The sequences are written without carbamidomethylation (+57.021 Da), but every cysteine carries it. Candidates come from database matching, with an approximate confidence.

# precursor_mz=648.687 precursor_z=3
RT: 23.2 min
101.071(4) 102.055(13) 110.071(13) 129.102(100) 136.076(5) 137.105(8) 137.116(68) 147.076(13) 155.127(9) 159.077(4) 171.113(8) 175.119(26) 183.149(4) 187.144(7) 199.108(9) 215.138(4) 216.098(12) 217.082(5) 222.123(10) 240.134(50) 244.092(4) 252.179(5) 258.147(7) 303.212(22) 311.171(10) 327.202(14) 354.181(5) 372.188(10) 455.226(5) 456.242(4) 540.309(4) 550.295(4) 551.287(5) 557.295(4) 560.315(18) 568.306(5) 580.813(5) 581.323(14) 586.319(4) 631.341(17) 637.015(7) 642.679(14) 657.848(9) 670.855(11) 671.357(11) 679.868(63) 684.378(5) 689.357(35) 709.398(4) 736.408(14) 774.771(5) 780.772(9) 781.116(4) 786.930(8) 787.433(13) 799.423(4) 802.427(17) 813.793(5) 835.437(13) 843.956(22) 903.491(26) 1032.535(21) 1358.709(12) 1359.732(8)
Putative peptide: EKNTLPTKETIEQEKR (confidence 0.99)
Chemical formula: C82H142N24O30
Matched intensity: 58%
Backbone bonds with an ion: 12 of 15
Protein: Thymosin beta-10 (TMSB10, P63313)
Observed mass: 1943.039 Da
Residues the ladder does not order: E1-K2, T10-I11, Q13-E14
Fragment annotation:
| m/z | ion |
|---|---|
| 175.119 | y1 +R |
| 303.212 | y2 +K |
| 560.315 | y4 +QE |
| 689.357 | y5 +E |
| 903.491 | y7 +TI |
| 1032.535 | y8 +E |
| 580.813 | y9++ +K |
| 631.341 | y10++ +T |
| 679.868 | y11++ +P |
| 736.408 | y12++ +L |
| 786.930 | y13++ +T |
| 843.956 | y14++ +N |
| 258.147 | b2 +EK |
| 372.188 | b3 +N |
| 586.319 | b5 +TL |
| 670.855 | y11-H2O++ |
| 835.437 | y14-NH3++ |
| 240.134 | b2-H2O |
| 354.181 | b3-H2O |
| 455.226 | b4-H2O |
| 568.306 | b5-H2O |
| 102.055 | a1 |
| 642.679 | prec-H2O+++ |
| 171.113 | int PT-CO |
| 187.144 | int TL-CO |
| 199.108 | int PT |
| 215.138 | int TL |
| 216.098 | int NT |
| 327.202 | int PTK |
| 456.242 | int PTKE |
| 557.295 | int PTKET |
| 101.071 | immonium Q |
| 671.357 | y11-H2O++ 13C |
| 787.433 | y13++ 13C |

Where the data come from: Derived from Homo sapiens. Method used for fragmentation: HCD.